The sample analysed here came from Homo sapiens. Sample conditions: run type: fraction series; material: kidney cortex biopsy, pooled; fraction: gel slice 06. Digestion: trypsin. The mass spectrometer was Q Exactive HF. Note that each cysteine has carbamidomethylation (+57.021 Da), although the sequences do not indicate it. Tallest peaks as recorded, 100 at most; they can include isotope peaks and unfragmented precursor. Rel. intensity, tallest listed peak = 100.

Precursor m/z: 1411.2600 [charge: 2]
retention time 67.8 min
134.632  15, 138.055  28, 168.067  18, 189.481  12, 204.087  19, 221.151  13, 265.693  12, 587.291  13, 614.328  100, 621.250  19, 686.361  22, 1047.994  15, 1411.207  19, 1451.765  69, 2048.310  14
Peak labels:
ion	m/z
y5	614.328
y13	1451.765
b6	587.291
b7 +V	686.361
Interpretation: AAMEALVVEVTKQPAIISQLDPVNER [possible, 60%]
Precursor neutral mass: 2820.505 Da